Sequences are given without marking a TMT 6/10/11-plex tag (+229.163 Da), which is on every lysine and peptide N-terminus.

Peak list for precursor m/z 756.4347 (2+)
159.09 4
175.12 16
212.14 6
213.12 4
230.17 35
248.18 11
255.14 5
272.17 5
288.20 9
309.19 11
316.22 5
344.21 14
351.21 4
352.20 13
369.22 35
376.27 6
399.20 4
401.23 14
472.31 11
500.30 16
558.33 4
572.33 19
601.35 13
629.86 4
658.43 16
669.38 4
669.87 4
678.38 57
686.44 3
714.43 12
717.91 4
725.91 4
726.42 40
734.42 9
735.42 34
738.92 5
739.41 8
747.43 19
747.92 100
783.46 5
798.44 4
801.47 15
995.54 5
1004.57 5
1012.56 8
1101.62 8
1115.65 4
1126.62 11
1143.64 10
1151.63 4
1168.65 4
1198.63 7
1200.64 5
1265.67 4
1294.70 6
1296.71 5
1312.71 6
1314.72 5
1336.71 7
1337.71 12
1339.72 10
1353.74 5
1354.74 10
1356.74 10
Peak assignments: 175.12 -> y1 +R, 272.17 -> y2 +P, 369.22 -> y3 +P, 798.44 -> y6 +SWR, 1012.56 -> y8 +TL, 1168.65 -> y10 +GV, 344.21 -> b1 +N, 401.23 -> b2 +G, 500.30 -> b3 +V, 601.35 -> b4 +T, 714.43 -> b5 +L, 801.47 -> b6 +S, 1143.64 -> b8 +WR, 572.33 -> b8++, 669.38 -> b10++ +PP, 255.14 -> y2-NH3, 351.21 -> y3-H2O, 352.20 -> y3-NH3, 995.54 -> y8-NH3, 1151.63 -> y10-NH3, 783.46 -> b6-H2O, 1126.62 -> b8-NH3, 316.22 -> a1, 472.31 -> a3, 686.44 -> a5, 1115.65 -> a8, 747.43 -> parent-H2O++, 747.92 -> parent-NH3++, 159.09 -> immonium W, 230.17 -> whole tag
Leading candidate: NGVTLSWRPPR, almost certain
Elemental formula: C65[13C]4H111N20[15N]O17; Monoisotopic mass: 1510.8571 Da; Precursor error: -1.5 ppm; Intensity explained: 55%; Protein's organism: Drosophila melanogaster; Precursor neutral mass: 1510.855 Da; Order not fixed by the main ion series: W7-R8

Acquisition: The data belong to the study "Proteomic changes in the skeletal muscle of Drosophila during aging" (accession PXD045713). Derived from Drosophila melanogaster. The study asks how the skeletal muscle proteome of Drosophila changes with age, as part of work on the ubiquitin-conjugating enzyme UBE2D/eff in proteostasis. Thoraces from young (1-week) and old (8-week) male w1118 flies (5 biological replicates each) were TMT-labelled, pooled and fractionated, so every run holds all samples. Experimental condition: run type: fraction series; strain: w1118; material: thorax (skeletal muscle), male; mixed conditions: age 1 week and 8 weeks; fraction: 2. For digestion, trypsin was used. Data were collected with HCD fragmentation on Orbitrap Fusion.